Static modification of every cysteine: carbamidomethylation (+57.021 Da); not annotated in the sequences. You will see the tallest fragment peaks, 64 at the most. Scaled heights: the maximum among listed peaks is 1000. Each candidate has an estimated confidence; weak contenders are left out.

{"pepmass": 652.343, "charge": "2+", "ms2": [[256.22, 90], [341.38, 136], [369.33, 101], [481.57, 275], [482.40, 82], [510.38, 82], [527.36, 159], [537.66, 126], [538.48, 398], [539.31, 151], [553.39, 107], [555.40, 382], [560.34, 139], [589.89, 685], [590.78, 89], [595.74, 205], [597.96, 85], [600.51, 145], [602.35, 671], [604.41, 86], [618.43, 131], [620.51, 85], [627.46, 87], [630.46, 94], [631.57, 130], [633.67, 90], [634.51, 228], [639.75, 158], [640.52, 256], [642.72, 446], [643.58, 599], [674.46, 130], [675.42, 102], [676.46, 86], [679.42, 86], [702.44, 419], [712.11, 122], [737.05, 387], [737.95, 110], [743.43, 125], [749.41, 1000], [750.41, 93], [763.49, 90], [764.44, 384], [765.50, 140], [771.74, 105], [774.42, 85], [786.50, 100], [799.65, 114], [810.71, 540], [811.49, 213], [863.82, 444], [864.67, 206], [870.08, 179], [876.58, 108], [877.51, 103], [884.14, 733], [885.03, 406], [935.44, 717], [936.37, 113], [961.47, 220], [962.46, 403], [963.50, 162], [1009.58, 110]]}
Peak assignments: 256.22 [b3] | 341.38 [a4] | 369.33 [b4] | 555.40 [b5] | 560.34 [y9++] | 602.35 [y5] | 643.58 [prec-H2O++] | 674.46 [a6] | 702.44 [b6] | 749.41 [y6] | 750.41 [y6 M+1] | 935.44 [y7] | 936.37 [y7 M+1]
What it could be:
#1 LAALWFPDSQR - very strong, 99%
PTMs: none; Formula: C61H90N16O16; Calculated mass: 1302.6721 Da; Explained intensity: 31%; Bond coverage: 5 of 10; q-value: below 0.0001; Observed mass: 1302.671 Da; Stretches of unproven order: L1-A2, P7-R11

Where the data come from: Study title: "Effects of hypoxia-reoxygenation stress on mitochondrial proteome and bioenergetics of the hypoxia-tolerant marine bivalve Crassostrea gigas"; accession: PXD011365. Species of origin: Magallana gigas. Conditions of this sample: material: gill mitochondria; extract: phosphoprotein-enriched mitochondrial proteins. Peptides were generated by digestion with trypsin. MS2 resolution: low (0.5 m/z tolerance).